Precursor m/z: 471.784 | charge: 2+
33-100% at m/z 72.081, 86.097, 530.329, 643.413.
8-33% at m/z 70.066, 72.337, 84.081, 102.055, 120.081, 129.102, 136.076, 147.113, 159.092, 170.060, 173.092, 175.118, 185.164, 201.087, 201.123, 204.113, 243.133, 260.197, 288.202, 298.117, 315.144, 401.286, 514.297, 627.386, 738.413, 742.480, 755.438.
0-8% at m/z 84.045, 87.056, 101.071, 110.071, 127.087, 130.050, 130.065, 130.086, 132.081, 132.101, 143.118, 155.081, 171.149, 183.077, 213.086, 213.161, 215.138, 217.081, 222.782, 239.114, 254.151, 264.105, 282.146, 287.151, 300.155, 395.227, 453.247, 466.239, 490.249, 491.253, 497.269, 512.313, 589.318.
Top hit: EAVLELLR
Estimated confidence: 99%
Mods: none
Intensity explained: 53%
Cleavages seen: 6 of 7
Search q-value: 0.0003
Measured neutral mass: 941.553 Da
Order not shown by the fragments: E1-A2
Explained peaks: 72.08 [immonium V] | 84.05 [immonium E-H2O] | 86.10 [immonium L/I] | 102.06 [a1] | 173.09 [a2] | 175.12 [y1] | 183.08 [b2-H2O] | 185.16 [internal VL-CO] | 201.09 [b2] | 213.16 [internal VL] | 215.14 [internal LE-CO] | 243.13 [internal LE] | 282.15 [b3-H2O] | 288.20 [y2] | 300.16 [b3] | 395.23 [b4-H2O] | 401.29 [y3] | 512.31 [y4-H2O] | 530.33 [y4] | 643.41 [y5] | 742.48 [y6]

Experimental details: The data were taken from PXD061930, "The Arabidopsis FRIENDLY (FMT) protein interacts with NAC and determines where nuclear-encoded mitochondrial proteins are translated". Organism(s): Arabidopsis thaliana. Protease for the digest: trypsin. Instrument = Q Exactive Plus.